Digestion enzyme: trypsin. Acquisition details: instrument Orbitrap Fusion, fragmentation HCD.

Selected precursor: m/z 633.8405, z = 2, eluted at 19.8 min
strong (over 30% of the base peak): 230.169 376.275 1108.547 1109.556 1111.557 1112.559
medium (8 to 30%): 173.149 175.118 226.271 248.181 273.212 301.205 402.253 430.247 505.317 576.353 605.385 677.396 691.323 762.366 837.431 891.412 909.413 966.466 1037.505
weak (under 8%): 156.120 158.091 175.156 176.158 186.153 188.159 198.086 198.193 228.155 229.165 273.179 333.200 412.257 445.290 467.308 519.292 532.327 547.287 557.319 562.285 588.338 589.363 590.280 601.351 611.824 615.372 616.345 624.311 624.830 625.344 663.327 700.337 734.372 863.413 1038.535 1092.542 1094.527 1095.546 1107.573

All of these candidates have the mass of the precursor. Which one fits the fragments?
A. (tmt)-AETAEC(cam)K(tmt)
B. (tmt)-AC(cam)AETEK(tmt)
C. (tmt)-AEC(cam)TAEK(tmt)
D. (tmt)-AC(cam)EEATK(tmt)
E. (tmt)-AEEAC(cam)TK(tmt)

Candidate C, (tmt)-AEC(cam)TAEK(tmt).

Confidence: 0.99
Peaks accounted for: intact tag at 230.169, y1 at 376.275, b1 at 301.205, a1 at 273.212, y2 at 505.317, y5 at 837.431, b4 at 691.323, b2 at 430.247, b6 at 891.412, y6 at 966.466, b5 at 762.366, y4 at 677.396, a2 at 402.253, y3 at 576.353, b3 at 590.280, a3 at 562.285, a6 at 863.413, precursor-H2O++ at 624.830, a4 at 663.327, a5 at 734.372